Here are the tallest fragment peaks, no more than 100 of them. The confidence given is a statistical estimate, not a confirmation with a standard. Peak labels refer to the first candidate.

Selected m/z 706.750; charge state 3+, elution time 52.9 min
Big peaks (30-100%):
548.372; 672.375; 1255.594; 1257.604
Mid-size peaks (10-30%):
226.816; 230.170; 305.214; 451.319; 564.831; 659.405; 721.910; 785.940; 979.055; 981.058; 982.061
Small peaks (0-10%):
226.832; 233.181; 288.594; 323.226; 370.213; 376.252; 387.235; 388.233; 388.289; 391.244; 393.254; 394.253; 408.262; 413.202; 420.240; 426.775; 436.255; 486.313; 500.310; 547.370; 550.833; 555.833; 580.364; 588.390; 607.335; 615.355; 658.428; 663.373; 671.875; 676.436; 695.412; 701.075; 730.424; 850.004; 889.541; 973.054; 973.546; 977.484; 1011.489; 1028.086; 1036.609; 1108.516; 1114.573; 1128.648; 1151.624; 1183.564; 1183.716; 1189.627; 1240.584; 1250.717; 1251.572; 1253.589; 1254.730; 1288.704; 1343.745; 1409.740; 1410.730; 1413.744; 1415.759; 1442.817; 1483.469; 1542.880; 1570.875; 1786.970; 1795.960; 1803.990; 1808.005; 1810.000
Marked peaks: 548.37 y2, 672.38 b6^2, 721.91 b7^2, 785.94 b8^2, 451.32 y1, 564.83 b4^2, 305.21 tag ion, 659.41 y3-NH3, 420.24 b1, 1570.88 b8, 701.08 precursor-NH3^3, 1442.82 b7, 663.37 b6-H2O^2, 850.00 y9^2, 615.36 b5^2, 676.44 y3, 889.54 y5, 1343.75 b6, 500.31 b3^2, 426.78 b2^2, 1128.65 b4, 1542.88 a8
Call: (tmtpro)-DK(tmtpro)FETNVQPK(tmtpro)
P(correct): 0.99
Alternative assignments: -
Mods: a TMTpro tag on the N-terminus, a TMTpro tag on K2 and a TMTpro tag on K10; Formula: C77[13C]21H159N17[15N]6O27; Calculated monoisotopic mass: 2117.2302 Da; Cleavages seen: 9 of 9; Protein's organism: Bdellovibrio bacteriovorus; Order not shown by the fragments: none

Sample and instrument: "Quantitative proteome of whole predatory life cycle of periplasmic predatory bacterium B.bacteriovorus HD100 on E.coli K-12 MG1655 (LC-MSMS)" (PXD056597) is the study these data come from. Organism: Bdellovibrio bacteriovorus HD100. Sample details: strain: HD100 and K-12 MG1655; material: cell pellet; genotype: wild type; medium: Ca/HEPES buffer. Protease: trypsin. Run on Orbitrap Fusion Lumos.